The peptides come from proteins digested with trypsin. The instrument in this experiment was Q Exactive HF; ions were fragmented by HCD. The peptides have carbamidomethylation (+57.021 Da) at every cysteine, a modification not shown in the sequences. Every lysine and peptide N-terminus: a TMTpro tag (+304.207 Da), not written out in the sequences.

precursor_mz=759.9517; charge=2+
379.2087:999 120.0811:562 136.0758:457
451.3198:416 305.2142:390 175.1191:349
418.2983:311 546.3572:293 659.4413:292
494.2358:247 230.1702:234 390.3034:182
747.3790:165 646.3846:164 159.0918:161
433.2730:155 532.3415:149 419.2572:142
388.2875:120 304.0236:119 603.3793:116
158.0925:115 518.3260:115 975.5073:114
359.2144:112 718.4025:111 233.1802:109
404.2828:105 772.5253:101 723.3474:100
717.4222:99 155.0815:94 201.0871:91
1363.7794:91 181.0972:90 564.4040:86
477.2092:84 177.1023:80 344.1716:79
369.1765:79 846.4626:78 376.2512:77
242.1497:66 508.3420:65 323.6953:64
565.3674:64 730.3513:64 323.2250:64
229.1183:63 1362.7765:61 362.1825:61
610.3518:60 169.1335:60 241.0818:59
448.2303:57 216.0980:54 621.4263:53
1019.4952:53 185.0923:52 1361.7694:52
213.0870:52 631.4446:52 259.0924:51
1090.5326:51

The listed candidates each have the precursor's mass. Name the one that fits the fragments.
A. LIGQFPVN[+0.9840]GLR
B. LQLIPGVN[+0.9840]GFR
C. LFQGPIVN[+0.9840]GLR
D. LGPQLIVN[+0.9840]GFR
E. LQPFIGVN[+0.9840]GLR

B

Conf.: secure, 99%
Fragment assignments: imm. F (120.0811), int PG (155.0815), y1-NH3 (158.0925), y1 (175.1191), int QL (242.1497), whole tag (305.2142), y3-NH3 (362.1825), int PGVN[+0.9840] (369.1765), y3 (379.2087), a1 (390.3034), b1 (418.2983), y4-NH3 (477.2092), y4 (494.2358), b2 (546.3572), a3 (631.4446), b3 (659.4413), y7-NH3 (730.3513), y7 (747.3790), b4 (772.5253)